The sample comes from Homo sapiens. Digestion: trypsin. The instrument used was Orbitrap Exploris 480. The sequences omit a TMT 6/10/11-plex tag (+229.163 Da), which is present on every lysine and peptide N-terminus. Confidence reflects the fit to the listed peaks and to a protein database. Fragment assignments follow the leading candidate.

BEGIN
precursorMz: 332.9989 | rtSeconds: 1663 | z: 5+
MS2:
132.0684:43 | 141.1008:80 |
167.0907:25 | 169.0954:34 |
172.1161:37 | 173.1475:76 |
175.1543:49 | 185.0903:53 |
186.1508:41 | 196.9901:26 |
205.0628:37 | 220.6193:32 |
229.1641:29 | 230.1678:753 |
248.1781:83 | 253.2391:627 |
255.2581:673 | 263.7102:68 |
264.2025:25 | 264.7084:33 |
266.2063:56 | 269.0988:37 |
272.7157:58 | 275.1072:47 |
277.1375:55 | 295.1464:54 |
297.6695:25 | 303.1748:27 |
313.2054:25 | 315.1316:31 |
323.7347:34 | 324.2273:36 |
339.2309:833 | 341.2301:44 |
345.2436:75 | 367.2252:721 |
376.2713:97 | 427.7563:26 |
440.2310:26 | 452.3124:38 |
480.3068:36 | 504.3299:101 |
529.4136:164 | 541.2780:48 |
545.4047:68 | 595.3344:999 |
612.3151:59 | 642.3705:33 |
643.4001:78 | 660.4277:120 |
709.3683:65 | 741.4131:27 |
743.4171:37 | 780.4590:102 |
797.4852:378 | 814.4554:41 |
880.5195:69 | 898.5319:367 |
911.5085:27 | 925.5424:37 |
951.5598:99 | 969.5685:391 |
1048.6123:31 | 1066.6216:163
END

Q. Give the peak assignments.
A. internal-PA-CO (141.1008); internal-PA (169.0954); cleaved tag (230.1678); a1 (339.2309); b1 (367.2252); y1 (376.2713); a2 (452.3124); b2 (480.3068); y2 (504.3299); b3 (595.3344); y3-NH3 (643.4001); y3 (660.4277); y4-NH3 (780.4590); y4 (797.4852); y5-H2O (880.5195); y5 (898.5319); y6-H2O (951.5598); y6 (969.5685); y7-H2O (1048.6123); y7 (1066.6216)

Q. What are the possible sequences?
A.
1. HIDPATHRQK 0.99

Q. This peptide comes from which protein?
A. Fatty acid synthase (FASN, P49327), residues 1056 to 1065.

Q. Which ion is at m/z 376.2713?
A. The ion observed at m/z 376.2713 is y1. It represents the last residue (K), charge 1+.

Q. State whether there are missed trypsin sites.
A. 1 left uncut: after R8.

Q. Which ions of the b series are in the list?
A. b1, b2 and b3.